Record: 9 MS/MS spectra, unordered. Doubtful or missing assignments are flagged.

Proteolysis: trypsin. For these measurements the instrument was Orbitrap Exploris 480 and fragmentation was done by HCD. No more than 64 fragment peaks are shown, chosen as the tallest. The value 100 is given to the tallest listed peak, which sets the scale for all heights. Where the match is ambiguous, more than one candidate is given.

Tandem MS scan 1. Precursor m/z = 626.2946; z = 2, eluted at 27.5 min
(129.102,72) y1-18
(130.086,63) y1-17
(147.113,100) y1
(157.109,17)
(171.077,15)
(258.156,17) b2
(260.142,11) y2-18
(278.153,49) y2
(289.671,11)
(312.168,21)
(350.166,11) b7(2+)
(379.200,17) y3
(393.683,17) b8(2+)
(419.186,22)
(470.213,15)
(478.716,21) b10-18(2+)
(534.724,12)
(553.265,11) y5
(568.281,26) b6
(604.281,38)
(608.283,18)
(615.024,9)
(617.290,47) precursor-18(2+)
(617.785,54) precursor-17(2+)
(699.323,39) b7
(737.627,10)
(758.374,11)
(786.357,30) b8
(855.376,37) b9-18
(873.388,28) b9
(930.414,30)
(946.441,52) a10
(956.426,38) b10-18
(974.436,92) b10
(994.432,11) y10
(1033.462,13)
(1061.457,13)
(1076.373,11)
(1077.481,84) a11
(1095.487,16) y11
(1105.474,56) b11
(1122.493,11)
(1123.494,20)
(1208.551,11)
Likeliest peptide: RTPS[Dehydrated]SGMSSTMK
ID confidence: 45%
Could also be: RTPSS[Dehydrated]GMSSTMK, probability 45%
Observed mass: 1250.575 Da

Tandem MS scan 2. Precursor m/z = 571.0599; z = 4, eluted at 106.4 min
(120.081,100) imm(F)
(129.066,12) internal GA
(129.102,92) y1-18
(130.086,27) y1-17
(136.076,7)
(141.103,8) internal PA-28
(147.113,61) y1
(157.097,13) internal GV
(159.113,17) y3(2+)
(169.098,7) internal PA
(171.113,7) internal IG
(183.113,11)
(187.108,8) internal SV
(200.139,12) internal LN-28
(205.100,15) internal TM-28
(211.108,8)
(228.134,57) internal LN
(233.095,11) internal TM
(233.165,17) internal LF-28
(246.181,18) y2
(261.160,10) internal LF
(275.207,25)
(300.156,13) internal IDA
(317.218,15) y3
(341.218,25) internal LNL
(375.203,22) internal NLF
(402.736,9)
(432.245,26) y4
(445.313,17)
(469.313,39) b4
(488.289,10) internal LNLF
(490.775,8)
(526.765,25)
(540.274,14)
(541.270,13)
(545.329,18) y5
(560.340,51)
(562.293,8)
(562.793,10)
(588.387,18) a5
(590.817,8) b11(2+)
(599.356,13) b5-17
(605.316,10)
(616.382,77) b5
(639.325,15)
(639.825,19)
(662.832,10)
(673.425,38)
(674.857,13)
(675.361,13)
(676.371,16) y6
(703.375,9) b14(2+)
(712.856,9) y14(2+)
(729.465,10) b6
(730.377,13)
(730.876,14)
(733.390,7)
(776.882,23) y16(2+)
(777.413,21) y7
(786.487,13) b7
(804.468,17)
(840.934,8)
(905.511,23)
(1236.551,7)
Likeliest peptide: KLNLFIGASVDPAGVTMIDAVK and a sodium ion in place of a proton (+21.982 Da), position not fixed by the fragments
ID confidence: 90%
Observed mass: 2280.210 Da

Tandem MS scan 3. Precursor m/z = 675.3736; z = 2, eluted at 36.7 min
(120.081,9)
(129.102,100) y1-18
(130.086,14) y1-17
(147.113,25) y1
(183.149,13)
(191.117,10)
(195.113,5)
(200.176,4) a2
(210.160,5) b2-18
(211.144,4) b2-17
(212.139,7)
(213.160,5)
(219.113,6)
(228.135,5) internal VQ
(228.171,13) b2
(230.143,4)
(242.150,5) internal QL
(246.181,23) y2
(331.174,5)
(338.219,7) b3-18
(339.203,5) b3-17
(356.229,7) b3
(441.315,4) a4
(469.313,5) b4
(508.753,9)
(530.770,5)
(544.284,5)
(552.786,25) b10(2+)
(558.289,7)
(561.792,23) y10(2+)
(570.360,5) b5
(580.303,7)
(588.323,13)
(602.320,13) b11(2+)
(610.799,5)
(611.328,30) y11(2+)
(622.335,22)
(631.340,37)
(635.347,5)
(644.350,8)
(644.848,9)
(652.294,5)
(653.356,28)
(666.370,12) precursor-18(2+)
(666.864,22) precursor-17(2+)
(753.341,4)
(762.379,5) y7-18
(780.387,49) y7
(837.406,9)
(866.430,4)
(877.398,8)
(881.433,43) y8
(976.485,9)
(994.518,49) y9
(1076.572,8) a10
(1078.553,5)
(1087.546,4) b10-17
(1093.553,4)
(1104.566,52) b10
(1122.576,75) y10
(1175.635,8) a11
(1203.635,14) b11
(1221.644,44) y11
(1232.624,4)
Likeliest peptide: KVQLTPGQTEVK, carrying a sodium ion in place of a proton (+21.982 Da) at an undetermined site
ID confidence: 90%
Observed mass: 1348.733 Da

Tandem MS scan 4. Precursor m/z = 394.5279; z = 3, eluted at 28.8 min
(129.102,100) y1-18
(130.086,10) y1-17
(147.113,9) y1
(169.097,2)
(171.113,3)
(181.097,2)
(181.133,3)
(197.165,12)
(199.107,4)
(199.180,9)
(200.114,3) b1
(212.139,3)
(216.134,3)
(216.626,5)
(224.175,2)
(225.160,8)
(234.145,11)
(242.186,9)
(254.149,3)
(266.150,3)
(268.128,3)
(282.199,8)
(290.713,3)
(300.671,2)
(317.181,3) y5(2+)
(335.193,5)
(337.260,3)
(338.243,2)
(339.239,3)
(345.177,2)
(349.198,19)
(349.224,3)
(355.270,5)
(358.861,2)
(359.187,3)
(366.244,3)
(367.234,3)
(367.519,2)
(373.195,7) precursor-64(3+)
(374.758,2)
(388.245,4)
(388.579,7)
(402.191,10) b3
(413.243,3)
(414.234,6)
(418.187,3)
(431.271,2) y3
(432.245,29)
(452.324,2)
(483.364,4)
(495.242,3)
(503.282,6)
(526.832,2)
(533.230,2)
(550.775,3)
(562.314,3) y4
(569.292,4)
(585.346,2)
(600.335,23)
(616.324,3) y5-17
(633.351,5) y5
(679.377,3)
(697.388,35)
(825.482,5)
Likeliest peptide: [Carbamyl]-RMAM[Oxidation]AMRQK
ID confidence: 35%
Could also be: [Carbamyl]-RM[Oxidation]AMAMRQK, probability 5%
Observed mass: 1180.562 Da

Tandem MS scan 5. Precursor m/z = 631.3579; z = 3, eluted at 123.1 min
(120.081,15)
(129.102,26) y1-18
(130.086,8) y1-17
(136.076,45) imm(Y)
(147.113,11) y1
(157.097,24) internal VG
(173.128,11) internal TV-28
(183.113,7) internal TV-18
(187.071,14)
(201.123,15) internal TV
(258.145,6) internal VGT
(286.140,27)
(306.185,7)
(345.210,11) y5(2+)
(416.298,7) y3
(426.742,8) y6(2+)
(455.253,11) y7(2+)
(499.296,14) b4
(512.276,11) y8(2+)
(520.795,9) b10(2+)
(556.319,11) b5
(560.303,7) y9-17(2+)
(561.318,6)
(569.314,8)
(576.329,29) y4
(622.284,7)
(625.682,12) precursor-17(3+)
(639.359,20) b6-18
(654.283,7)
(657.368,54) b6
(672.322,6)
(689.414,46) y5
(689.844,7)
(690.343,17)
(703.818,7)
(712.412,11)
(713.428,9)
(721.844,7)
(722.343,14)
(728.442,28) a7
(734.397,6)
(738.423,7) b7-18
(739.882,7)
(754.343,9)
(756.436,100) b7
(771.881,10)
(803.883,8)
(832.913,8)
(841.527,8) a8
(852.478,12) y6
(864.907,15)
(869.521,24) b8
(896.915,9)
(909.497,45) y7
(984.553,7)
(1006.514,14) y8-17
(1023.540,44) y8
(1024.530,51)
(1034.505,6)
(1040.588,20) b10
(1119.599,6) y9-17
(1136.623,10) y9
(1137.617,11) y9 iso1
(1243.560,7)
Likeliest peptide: [Carbamyl]-SRLVGTVLNGYLC[Carbamidomethyl]LRK
ID confidence: 70%
Observed mass: 1891.052 Da

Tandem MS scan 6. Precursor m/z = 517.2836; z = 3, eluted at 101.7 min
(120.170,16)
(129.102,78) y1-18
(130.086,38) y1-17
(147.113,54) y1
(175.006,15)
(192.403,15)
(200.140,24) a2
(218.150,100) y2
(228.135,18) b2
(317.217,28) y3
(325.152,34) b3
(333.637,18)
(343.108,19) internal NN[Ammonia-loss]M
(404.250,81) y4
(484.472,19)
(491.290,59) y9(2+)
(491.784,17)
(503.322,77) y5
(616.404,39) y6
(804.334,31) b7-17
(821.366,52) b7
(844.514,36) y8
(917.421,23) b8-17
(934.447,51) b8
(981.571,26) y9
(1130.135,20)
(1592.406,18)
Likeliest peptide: LNN[Ammonia-loss]MLHDLIVSVAK
ID confidence: 70%
Observed mass: 1548.829 Da

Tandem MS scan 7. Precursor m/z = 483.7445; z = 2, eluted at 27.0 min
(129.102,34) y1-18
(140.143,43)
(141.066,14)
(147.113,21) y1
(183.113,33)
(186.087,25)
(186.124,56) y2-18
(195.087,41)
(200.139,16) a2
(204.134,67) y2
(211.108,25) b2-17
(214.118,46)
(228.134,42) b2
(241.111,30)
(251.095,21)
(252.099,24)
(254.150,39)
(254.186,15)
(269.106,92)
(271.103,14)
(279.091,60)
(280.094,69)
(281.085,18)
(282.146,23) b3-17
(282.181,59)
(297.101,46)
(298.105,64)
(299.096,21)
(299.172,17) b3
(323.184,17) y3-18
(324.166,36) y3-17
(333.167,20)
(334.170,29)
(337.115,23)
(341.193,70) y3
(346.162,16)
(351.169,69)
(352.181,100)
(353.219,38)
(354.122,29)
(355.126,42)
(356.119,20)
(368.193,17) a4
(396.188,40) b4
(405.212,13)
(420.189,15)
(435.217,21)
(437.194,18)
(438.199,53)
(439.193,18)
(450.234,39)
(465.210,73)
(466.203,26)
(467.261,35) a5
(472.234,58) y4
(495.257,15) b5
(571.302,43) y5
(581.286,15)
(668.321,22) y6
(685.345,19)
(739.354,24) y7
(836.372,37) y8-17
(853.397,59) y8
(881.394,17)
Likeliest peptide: LNAN[Ammonia-loss]VMHGK
ID confidence: 70%
Observed mass: 965.474 Da

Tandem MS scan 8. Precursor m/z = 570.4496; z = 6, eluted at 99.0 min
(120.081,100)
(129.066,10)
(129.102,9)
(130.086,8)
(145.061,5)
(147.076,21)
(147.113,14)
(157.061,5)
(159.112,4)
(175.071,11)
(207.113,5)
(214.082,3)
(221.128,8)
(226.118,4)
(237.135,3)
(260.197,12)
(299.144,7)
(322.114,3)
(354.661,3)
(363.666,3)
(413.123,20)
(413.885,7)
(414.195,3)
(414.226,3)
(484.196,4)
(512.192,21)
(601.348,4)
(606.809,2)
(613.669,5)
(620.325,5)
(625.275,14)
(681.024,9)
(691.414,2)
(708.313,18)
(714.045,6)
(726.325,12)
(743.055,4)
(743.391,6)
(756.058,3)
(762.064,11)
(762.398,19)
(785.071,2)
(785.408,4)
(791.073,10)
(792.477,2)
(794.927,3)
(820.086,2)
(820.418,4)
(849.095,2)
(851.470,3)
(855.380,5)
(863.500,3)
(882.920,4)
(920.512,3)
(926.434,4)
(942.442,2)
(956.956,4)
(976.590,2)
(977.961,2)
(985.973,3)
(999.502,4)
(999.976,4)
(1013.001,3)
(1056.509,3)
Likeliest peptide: no confident match
Observed mass: 3416.654 Da

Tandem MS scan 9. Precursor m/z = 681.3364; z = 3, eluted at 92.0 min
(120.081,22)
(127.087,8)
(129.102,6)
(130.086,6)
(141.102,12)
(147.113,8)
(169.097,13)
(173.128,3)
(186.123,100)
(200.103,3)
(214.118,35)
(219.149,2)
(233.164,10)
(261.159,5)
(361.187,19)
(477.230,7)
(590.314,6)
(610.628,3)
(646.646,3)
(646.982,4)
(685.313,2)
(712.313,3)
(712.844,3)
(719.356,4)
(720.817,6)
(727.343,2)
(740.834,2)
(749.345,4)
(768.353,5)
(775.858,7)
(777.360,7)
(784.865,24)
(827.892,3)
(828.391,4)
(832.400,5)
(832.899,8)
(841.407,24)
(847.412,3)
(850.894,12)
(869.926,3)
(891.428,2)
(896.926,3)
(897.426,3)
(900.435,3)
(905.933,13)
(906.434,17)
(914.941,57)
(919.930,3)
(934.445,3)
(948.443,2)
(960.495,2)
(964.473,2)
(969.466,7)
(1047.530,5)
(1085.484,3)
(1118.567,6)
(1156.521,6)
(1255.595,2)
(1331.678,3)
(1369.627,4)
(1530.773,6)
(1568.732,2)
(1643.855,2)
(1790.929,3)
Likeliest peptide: none found
Observed mass: 2040.987 Da